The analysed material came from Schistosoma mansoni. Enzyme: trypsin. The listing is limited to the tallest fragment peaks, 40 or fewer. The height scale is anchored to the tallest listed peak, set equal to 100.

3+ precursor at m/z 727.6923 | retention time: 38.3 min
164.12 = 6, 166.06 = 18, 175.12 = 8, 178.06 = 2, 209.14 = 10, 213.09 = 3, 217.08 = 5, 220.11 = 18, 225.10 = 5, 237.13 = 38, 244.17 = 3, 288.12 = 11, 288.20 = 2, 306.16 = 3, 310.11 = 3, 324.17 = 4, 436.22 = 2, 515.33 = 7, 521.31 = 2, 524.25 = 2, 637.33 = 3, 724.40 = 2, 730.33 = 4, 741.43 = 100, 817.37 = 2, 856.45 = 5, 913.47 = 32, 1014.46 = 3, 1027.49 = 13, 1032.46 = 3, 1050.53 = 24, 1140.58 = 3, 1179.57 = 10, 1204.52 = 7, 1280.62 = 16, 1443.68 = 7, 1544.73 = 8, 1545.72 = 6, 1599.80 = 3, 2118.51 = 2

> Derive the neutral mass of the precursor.
Mass (neutral) 2180.055 Da, computed as (m/z − 1.00728) × 3.

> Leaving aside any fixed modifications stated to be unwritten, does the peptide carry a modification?
No, nothing to report.

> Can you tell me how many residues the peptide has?
It contains 19 residues.

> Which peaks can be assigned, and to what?
175.12  y1 +R
288.20  y2 +L
515.33  y4 +QV
741.43  y6 +PE
856.45  y7 +D
913.47  y8 +G
1050.53  y9 +H
1179.57  y10 +E
1280.62  y11 +T
1443.68  y12 +Y
1544.73  y13 +T
237.13  b2 +VH
324.17  b3 +S
524.25  b5 +EA
637.33  b6 +I
724.40  y6-NH3
306.16  b3-H2O
209.14  a2
213.09  int(DP)
217.08  int(SE)
225.10  int(HS)
288.12  int(SEA)
310.11  int(HGD)

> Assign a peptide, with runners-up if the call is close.
VHSEAITYTEHGDPEQVLR (very strong)

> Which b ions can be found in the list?
b2, b3, b5 and b6.